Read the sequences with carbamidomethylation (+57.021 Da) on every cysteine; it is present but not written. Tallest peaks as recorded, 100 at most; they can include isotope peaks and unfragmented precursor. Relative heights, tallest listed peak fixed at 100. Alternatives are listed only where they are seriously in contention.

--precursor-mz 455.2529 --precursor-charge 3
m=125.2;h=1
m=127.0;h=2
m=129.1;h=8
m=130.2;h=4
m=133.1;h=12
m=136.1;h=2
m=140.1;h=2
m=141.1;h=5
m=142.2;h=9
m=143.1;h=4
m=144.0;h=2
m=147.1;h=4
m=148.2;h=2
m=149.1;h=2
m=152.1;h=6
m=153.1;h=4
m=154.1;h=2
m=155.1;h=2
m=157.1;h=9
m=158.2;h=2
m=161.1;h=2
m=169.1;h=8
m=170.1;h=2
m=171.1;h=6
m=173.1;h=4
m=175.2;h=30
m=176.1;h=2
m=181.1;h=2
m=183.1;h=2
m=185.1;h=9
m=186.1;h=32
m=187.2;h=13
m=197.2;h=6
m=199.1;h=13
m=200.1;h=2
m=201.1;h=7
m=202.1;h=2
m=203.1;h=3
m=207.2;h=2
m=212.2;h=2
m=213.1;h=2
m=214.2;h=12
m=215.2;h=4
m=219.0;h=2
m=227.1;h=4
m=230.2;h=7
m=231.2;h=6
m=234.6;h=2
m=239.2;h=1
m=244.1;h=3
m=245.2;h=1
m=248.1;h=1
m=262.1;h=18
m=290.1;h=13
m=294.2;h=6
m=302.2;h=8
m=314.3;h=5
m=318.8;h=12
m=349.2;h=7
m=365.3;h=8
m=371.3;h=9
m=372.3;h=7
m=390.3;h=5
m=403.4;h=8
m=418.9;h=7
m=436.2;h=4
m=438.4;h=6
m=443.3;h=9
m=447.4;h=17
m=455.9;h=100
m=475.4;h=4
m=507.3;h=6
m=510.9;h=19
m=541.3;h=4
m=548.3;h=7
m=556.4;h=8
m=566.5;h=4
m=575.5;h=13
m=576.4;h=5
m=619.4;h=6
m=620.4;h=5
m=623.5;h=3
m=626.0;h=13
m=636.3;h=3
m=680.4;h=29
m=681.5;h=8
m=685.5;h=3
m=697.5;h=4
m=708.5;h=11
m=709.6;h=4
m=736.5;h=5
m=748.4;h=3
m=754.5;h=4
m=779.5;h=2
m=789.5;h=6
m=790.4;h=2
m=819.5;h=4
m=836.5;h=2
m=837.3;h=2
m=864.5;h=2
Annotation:
ion	m/z
y1 +R	175.2
y5	636.3
y5++	318.8
y7 +AE	836.5
y7++	418.9
y8++ +L	475.4
y9++ +A	510.9
y10++ +E	575.5
y11++ +T	626.0
y4-NH3	548.3
y5-NH3	619.4
b2-H2O	197.2
y7 isotope	837.3
Leading candidate: LTEALAEAPHRR (almost certain)
PTMs: none; Molecular formula: C58H98N20O18; Mass error: +0.1 ppm; Intensity explained: 17%; Cleavages seen: 7 of 11; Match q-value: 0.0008; Protein: Propionyl-CoA carboxylase beta chain (MSMEG_4329, A0R0B6); Species: Mycolicibacterium smegmatis; Order not fixed by the main ion series: A6-E7, A8-R11

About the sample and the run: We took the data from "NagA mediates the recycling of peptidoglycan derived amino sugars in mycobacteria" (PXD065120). The sample under study is from Mycolicibacterium smegmatis. The sample: material: whole cells; medium: Middlebrook 7H9; time: mid-exponential phase (OD600 0.8); genotype: wild type. Digestion: trypsin. Mass spectrometer used: Orbitrap Fusion. The fragment scans are low resolution (about ±0.5 m/z).